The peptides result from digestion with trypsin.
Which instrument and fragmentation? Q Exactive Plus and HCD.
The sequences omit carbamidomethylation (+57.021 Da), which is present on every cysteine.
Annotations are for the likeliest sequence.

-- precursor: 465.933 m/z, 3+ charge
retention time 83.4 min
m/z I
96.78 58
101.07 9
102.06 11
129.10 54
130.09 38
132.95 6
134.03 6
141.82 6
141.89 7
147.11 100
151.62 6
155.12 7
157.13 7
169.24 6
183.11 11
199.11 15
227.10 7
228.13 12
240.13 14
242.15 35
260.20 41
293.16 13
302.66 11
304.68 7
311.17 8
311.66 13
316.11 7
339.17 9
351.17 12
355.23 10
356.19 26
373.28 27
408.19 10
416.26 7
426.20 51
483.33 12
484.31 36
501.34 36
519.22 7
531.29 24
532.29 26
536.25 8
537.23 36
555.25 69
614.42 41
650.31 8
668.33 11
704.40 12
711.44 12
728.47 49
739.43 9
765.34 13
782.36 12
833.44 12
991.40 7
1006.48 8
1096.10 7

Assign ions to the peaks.
y1 (147.11), y2 (260.20), y3 (373.28), y4 (501.34), y5 (614.42), y6 (728.47), b2 (240.13), b3 (311.17), b4 (426.20), b5 (555.25), b6 (668.33), b7 (782.36), y1-H2O (129.10), y1-NH3 (130.09), y4-H2O (483.33), y4-NH3 (484.31), y6-NH3 (711.44), b3-H2O (293.16), b4-H2O (408.19), b5-H2O (537.23), b6-H2O (650.31), b7-NH3 (765.34), b9-NH3 (1006.48), LN internal (228.13), LQ internal (242.15), ADE internal (316.11), LQI internal (355.23), NLQ internal (356.19), immonium Q (101.07), immonium E (102.06)

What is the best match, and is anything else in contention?
(-17.03)-QKADELNLQILK (prob. 99%)

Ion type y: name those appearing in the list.
y1, y2, y3, y4, y5 and y6.

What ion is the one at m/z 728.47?
m/z 728.47 = y6; the last 6 residues (NLQILK), charge 1+.